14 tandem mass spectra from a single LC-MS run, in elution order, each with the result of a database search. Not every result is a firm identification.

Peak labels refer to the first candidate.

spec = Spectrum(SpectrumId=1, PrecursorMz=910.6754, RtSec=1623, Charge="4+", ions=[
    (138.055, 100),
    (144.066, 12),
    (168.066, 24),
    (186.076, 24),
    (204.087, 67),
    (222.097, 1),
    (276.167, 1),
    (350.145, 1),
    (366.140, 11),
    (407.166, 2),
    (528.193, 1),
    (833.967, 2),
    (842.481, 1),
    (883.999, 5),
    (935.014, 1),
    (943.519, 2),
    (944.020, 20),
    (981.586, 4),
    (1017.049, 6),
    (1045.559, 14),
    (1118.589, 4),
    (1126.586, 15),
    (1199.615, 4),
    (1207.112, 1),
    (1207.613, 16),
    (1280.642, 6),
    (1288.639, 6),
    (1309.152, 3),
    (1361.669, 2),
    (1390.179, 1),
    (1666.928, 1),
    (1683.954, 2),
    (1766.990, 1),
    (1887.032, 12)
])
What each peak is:
ion	m/z
y2 +TR	276.167
b3 +(tmtpro)-K(tmtpro)ED	981.586
oxonium HexNAc fragment	138.055
oxonium HexNAc fragment	144.066
oxonium HexNAc-2H2O	168.066
oxonium HexNAc-H2O	186.076
oxonium HexNAc	204.087
oxonium HexHexNAc	366.140
oxonium Hex2HexNAc	528.193
Y0^2	842.481
Y1^2	944.020
Y1+Fuc^2	1017.049
Y2^2	1045.559
Y2+Fuc^2	1118.589
Y3^2	1126.586
Y4^2	1207.613
Y5^2	1288.639
Y0	1683.954
Y1	1887.032
Best candidate: (tmtpro)-K(tmtpro)EDALNETR, glycosylated (about 1956 Da of glycan, composition uncertain) - 0.90

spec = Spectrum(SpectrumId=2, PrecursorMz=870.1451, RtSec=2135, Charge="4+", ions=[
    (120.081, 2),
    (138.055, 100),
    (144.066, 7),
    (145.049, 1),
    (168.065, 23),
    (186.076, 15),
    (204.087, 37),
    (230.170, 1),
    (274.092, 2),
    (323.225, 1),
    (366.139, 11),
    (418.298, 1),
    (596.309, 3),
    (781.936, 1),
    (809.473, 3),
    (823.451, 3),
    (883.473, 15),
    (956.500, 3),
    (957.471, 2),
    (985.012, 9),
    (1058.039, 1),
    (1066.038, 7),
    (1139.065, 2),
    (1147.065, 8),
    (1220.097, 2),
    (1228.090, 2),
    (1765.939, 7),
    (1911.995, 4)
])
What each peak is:
ion	m/z
b1 +(tmtpro)-L	418.298
b4 +YLD	809.473
oxonium HexNAc fragment	138.055
oxonium HexNAc fragment	144.066
oxonium HexNAc-2H2O	168.065
oxonium HexNAc-H2O	186.076
oxonium HexNAc	204.087
oxonium HexHexNAc	366.139
Y0^2	781.936
Y1^2	883.473
Y1+Fuc^2	956.500
Y2^2	985.012
Y2+Fuc^2	1058.039
Y3^2	1066.038
Y4^2	1147.065
Y5^2	1228.090
Y1	1765.939
Y1+Fuc	1911.995
Best candidate: (tmtpro)-LYLDHNNLTR with an N-glycan of about 1915 Da, composition not settled - 0.90

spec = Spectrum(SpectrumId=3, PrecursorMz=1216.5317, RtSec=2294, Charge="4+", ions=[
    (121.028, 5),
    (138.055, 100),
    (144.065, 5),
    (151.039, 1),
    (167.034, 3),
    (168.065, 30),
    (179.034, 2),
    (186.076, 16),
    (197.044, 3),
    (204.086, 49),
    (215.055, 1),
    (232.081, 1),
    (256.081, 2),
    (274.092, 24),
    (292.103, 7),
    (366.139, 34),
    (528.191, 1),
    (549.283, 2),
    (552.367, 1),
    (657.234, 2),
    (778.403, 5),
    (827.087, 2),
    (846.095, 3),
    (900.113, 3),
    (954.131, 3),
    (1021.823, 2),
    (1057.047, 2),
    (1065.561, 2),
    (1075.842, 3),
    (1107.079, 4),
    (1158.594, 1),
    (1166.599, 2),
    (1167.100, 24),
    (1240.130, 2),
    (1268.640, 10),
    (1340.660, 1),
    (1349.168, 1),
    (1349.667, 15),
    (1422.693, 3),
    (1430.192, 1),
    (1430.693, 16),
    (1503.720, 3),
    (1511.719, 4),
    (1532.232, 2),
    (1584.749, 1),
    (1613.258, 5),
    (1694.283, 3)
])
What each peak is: nothing assigned
Best candidate: unknown

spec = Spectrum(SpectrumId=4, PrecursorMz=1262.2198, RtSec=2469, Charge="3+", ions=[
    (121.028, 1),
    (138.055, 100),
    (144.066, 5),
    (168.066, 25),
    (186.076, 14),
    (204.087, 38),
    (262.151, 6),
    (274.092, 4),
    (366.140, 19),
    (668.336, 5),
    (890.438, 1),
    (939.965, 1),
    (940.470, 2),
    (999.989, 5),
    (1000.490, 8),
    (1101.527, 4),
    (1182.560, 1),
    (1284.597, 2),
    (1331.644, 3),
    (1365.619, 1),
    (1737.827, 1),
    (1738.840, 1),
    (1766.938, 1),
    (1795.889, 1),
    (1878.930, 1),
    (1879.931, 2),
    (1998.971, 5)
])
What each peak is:
ion	m/z
y2 +SR	262.151
y6	668.336
y10	1101.527
oxonium HexNAc fragment	138.055
oxonium HexNAc fragment	144.066
oxonium HexNAc-2H2O	168.066
oxonium HexNAc-H2O	186.076
oxonium HexNAc	204.087
oxonium HexHexNAc	366.140
Y1^2	999.989
Y3^2	1182.560
Y0	1795.889
Y1	1998.971
Y1^2+i	1000.490
Best candidate: (tmtpro)-FENQTGFPPPDSR plus an N-glycan near 1988 Da; its composition is open, taking the precursor as the M+1 isotope peak - 0.90

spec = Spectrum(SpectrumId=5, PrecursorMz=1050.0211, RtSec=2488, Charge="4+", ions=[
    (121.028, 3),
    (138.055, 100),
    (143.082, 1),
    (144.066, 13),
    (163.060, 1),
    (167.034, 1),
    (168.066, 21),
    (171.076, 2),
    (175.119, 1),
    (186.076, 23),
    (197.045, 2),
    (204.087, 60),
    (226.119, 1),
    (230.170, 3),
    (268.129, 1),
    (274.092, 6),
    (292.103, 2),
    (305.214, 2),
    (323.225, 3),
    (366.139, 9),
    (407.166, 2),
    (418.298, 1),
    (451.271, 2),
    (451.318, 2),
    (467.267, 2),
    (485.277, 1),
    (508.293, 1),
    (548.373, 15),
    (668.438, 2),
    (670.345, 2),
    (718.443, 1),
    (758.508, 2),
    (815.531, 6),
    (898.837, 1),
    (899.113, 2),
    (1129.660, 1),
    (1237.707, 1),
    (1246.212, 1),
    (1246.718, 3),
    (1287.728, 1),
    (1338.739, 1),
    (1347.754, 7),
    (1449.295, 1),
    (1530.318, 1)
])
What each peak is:
ion	m/z
y1 +K(tmtpro)	451.318
y2 +P	548.373
y4 +PL	758.508
y5 +G	815.531
b1 +(tmtpro)-L	418.298
b3 +HI	668.438
b5-18^2	451.271
b6-18^2	508.293
oxonium HexNAc fragment	138.055
oxonium HexNAc fragment	144.066
oxonium HexNAc-2H2O	168.066
oxonium HexNAc-H2O	186.076
oxonium HexNAc	204.087
oxonium HexHexNAc	366.139
Y1^3	898.837
Y0^2	1246.212
Y1^2	1347.754
Y2^2	1449.295
Y3^2	1530.318
intact tag	305.214
Y0^2+i	1246.718
Best candidate: (tmtpro)-LHINHNNLTESVGPLPK(tmtpro) plus an N-glycan near 1705 Da; its composition is open, taking the precursor as the M+1 isotope peak - 0.90

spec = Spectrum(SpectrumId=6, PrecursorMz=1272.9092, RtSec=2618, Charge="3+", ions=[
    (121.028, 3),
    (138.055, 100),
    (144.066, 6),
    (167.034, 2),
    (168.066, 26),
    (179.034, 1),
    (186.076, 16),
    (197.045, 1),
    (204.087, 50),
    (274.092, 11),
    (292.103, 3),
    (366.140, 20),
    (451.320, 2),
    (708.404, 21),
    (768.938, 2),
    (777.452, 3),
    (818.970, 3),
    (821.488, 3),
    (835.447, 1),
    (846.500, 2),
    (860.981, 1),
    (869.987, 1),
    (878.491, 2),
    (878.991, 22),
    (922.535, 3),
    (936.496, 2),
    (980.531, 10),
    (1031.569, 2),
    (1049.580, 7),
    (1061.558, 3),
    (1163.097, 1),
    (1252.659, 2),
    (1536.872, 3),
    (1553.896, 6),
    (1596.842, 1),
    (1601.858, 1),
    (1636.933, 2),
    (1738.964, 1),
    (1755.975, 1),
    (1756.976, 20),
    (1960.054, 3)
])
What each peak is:
ion	m/z
y1 +K(tmtpro)	451.320
y3 +PC(cam)	708.404
y4 +L	821.488
y5 +T	922.535
b6	846.500
oxonium HexNAc fragment	138.055
oxonium HexNAc fragment	144.066
oxonium HexNAc-2H2O	168.066
oxonium HexNAc-H2O	186.076
oxonium HexNAc	204.087
oxonium NeuAc-H2O	274.092
oxonium NeuAc	292.103
oxonium HexHexNAc	366.140
Y0^2	777.452
Y1^2	878.991
Y2^2	980.531
Y3^2	1061.558
Y0	1553.896
Y1	1756.976
Y2	1960.054
Best candidate: (tmtpro)-GGNVTLPC(cam)K(tmtpro) carrying about 2263 Da of N-glycan of unsettled composition - 0.90

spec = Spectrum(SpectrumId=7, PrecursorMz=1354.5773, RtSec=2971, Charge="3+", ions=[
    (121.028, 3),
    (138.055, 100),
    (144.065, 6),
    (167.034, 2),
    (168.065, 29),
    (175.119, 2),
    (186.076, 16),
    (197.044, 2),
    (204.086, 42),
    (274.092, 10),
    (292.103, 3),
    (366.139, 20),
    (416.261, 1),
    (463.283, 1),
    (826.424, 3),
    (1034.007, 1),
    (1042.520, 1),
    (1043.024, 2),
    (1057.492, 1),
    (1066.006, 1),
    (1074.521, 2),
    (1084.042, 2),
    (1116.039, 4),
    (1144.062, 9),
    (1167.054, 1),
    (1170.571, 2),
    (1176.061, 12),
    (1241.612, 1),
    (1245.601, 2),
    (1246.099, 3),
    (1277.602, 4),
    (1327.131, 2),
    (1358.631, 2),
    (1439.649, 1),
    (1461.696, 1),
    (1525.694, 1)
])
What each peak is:
ion	m/z
y1 +R	175.119
y3 +QI	416.261
b2 +(tmtpro)-GT	463.283
b5 +FTD	826.424
b7 +C(cam)A	1057.492
b8 +L	1170.571
b9 +A	1241.612
y9-17	1074.521
oxonium HexNAc fragment	138.055
oxonium HexNAc fragment	144.065
oxonium HexNAc-2H2O	168.065
oxonium HexNAc-H2O	186.076
oxonium HexNAc	204.086
oxonium NeuAc-H2O	274.092
oxonium NeuAc	292.103
oxonium HexHexNAc	366.139
Y1^2	1176.061
Y2^2	1277.602
Y3^2	1358.631
Y4^2	1439.649
Best candidate: (tmtpro)-GTFTDC(cam)ALAN(HexNAc4Hex5NeuAc1)M(ox)TEQIR - 0.90
Chemical formula: C156[13C]7H266N28[15N]2O84S2; Calculated mass: 4060.7082 Da; Precursor error: +0.5 ppm; Bonds covered: 7 of 15; Organism: Homo sapiens

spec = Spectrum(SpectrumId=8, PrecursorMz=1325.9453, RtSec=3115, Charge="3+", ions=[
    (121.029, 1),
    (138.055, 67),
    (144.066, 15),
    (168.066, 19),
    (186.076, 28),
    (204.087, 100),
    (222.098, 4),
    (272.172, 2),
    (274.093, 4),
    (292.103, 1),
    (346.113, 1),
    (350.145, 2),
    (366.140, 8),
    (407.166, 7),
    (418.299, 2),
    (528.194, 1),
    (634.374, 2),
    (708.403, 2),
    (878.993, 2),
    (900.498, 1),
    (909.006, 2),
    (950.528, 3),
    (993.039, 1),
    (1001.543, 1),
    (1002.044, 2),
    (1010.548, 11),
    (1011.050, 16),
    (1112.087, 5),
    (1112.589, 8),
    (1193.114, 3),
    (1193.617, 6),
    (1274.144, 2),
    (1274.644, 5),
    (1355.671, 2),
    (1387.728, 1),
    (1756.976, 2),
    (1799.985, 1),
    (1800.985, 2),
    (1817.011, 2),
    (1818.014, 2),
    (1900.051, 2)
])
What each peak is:
ion	m/z
y2 +PR	272.172
b1 +(tmtpro)-I	418.299
b3 +TD	634.374
oxonium HexNAc fragment	138.055
oxonium HexNAc fragment	144.066
oxonium HexNAc-2H2O	168.066
oxonium HexNAc-H2O	186.076
oxonium HexNAc	204.087
oxonium NeuAc-H2O	274.093
oxonium NeuAc	292.103
oxonium HexHexNAc	366.140
oxonium Hex2HexNAc	528.194
Y0^2	909.006
Y1^2	1010.548
Y2^2	1112.087
Y3^2	1193.114
Y4^2	1274.144
Y0	1817.011
Y1^2+i	1011.050
Y2^2+i	1112.589
Y3^2+i	1193.617
Y4^2+i	1274.644
Y0+i	1818.014
Best candidate: (tmtpro)-ITDIEN(HexNAc6Hex4NeuAc1)GSLANIPR as its M+1 isotope - 0.90
Chemical formula: C155[13C]7H269N27[15N]2O84; Calculated mass: 3973.7845 Da; Bonds covered: 3 of 13; Organism: Homo sapiens

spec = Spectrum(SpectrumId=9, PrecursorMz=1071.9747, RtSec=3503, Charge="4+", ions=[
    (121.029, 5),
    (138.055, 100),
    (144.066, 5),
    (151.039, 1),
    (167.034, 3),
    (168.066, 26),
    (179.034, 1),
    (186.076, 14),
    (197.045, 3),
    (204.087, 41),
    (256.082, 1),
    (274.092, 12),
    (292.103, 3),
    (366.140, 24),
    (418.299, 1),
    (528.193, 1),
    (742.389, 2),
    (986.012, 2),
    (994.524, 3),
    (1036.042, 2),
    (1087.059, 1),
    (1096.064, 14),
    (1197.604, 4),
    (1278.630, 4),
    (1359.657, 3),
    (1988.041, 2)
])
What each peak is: nothing assigned
Best candidate: no reliable match

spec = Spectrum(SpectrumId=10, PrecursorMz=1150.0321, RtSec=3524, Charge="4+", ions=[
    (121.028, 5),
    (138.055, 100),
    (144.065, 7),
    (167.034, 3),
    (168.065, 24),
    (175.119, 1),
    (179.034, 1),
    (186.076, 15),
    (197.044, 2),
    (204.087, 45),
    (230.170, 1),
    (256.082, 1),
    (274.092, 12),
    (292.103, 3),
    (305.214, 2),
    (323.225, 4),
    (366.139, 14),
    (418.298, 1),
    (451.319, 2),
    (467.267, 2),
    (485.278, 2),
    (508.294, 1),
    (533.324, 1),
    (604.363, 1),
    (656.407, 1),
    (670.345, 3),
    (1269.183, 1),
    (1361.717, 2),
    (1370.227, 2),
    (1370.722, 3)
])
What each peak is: nothing assigned
Best candidate: unidentified

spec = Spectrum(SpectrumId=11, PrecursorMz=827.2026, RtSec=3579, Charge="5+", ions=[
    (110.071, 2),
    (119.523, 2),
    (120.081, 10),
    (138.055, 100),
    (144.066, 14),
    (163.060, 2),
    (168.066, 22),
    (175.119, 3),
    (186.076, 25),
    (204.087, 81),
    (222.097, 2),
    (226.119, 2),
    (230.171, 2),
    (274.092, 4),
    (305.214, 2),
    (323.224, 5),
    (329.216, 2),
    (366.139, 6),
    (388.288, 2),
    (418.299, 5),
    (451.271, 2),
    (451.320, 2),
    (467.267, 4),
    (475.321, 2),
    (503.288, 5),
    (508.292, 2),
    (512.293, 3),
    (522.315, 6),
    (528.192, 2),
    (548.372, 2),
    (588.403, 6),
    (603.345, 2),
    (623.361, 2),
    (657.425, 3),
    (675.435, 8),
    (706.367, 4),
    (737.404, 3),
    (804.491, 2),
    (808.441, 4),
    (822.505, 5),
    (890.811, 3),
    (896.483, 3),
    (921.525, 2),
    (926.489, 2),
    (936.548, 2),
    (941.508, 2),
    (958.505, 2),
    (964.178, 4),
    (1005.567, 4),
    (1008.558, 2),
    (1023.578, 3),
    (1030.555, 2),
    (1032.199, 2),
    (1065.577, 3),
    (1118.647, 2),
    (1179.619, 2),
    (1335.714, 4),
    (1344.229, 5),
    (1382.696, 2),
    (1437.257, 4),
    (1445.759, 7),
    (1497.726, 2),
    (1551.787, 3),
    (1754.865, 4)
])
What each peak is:
ion	m/z
y1 +R	175.119
y4 +PHL	522.315
y5 +T	623.361
y6 +N	737.404
y7 +A	808.441
y8 +L	921.525
y9 +S	1008.558
y10 +G	1065.577
y11 +N	1179.619
y15	1551.787
b1 +(tmtpro)-L	418.299
b2 +G	475.321
b3 +L	588.403
b4 +S	675.435
b5 +F	822.505
b6 +N	936.548
b7 +S	1023.578
b4-18	657.425
b5-18	804.491
b7-18	1005.567
b8-18	1118.647
oxonium HexNAc fragment	138.055
oxonium HexNAc fragment	144.066
oxonium HexNAc-2H2O	168.066
oxonium HexNAc-H2O	186.076
oxonium HexNAc	204.087
oxonium HexHexNAc	366.139
oxonium Hex2HexNAc	528.192
Y0^3	896.483
Y1^3	964.178
Y0^2	1344.229
Y1^2	1445.759
Imm-H	110.071
Imm-F	120.081
intact tag	305.214
Best candidate: (tmtpro)-LGLSFNSISAVDNGSLANTPHLR plus an N-glycan near 1445 Da; its composition is open - 0.90

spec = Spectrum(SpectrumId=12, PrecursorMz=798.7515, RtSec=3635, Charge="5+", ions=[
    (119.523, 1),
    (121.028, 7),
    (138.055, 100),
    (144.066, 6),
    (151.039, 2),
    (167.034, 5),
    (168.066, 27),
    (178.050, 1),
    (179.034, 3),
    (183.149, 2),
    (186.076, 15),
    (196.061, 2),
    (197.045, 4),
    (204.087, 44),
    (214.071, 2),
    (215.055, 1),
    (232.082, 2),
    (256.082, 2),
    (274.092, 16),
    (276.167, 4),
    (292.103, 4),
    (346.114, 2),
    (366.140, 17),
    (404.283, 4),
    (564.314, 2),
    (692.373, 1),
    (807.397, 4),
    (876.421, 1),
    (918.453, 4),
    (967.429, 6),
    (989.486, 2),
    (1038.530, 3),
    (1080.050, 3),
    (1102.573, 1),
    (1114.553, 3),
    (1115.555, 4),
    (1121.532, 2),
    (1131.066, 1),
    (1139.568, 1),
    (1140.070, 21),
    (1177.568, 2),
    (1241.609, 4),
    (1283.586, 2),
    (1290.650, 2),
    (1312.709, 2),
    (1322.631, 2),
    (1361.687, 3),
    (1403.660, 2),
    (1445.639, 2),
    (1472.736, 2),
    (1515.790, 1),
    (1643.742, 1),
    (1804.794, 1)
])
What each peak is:
ion	m/z
y2 +TR	276.167
b1 +(tmtpro)-V	404.283
b2 +C(cam)	564.314
b3 +Q	692.373
b4 +D	807.397
b5 +C(cam)	967.429
b7 +PL	1177.568
b8 +L	1290.650
b9 +A	1361.687
oxonium HexNAc fragment	138.055
oxonium HexNAc fragment	144.066
oxonium HexNAc-2H2O	168.066
oxonium HexNAc-H2O	186.076
oxonium HexNAc	204.087
oxonium NeuAc-H2O	274.092
oxonium NeuAc	292.103
oxonium HexHexNAc	366.140
Y0^2	1038.530
Y1^2	1140.070
Y2^2	1241.609
Y3^2	1322.631
Y4^2	1403.660
Best candidate: (tmtpro)-VC(cam)QDC(cam)PLLAPLN(HexNAc4Hex5NeuAc1)DTR - 0.90
Chemical formula: C154[13C]7H266N28[15N]2O81S2; Calculated mass: 3988.7235 Da; Precursor error: -0.6 ppm; Bonds covered: 9 of 14; Organism: Homo sapiens

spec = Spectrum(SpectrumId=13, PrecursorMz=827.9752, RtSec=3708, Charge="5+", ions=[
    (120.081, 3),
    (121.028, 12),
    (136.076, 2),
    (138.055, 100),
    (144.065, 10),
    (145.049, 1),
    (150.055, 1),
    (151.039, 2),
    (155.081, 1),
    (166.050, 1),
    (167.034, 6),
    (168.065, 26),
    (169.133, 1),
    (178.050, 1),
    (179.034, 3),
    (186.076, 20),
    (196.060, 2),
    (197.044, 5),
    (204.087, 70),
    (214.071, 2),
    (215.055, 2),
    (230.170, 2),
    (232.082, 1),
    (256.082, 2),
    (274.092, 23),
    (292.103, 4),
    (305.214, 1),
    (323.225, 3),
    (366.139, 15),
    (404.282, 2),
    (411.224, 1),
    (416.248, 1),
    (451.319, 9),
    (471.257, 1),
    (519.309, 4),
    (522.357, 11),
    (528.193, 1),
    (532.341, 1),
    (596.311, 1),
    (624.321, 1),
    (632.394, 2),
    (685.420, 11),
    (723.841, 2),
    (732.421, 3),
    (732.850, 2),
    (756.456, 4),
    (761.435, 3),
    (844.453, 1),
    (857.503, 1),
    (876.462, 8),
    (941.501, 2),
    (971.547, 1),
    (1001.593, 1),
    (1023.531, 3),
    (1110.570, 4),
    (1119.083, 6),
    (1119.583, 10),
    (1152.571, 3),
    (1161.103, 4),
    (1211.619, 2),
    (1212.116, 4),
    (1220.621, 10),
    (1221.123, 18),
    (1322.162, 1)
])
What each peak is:
ion	m/z
y1 +K(tmtpro)	451.319
y2 +A	522.357
y3 +Y	685.420
y4 +A	756.456
y5 +T	857.503
y6 +N	971.547
b1 +(tmtpro)-V	404.282
b2 +D	519.309
b3 +L	632.394
b4 +E	761.435
b5 +D	876.462
b6 +F	1023.531
b7 +E	1152.571
oxonium HexNAc fragment	138.055
oxonium HexNAc fragment	144.065
oxonium HexNAc-2H2O	168.065
oxonium HexNAc-H2O	186.076
oxonium HexNAc	204.087
oxonium HexHexNAc	366.139
oxonium Hex2HexNAc	528.193
Y0^2	1119.083
Y1^2	1220.621
Y2^2	1322.162
Imm-F	120.081
Imm-Y	136.076
intact tag	305.214
Y0^2+i	1119.583
Y1^2+i	1221.123
Best candidate: (tmtpro)-VDLEDFENNTAYAK(tmtpro) plus an N-glycan near 1899 Da; its composition is open - 0.90

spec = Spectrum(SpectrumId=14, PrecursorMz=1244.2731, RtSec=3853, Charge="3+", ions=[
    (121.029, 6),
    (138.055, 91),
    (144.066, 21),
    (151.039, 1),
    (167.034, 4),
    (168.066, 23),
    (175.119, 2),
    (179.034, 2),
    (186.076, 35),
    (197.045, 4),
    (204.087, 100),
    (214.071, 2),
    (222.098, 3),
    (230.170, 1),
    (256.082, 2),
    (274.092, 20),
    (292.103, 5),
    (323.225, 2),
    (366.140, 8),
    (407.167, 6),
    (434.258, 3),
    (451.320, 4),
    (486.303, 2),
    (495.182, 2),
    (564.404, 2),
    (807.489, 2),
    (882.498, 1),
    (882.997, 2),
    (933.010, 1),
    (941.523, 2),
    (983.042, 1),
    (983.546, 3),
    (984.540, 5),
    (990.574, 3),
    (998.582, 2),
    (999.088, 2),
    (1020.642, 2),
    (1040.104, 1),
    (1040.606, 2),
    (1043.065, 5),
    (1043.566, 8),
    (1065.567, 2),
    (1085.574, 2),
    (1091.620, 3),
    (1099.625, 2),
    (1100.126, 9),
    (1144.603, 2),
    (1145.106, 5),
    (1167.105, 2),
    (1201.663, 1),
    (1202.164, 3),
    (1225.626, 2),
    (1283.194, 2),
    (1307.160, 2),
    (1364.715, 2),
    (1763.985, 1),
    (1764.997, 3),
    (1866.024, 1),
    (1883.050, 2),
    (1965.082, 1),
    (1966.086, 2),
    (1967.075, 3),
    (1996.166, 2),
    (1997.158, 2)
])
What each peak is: nothing assigned
Best candidate: unassigned

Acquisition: Sample: Homo sapiens. Recorded for this sample: material: aortic valve leaflet; extract: guanidine HCl extract, glycopeptide enriched (HILIC-Z); multiplexed groups: control valve, noncalcified and calcified regions of diseased valve, pooled reference. Digestion was done with trypsin. The mass spectrometer used was Orbitrap Ascend, with HCD as the fragmentation method.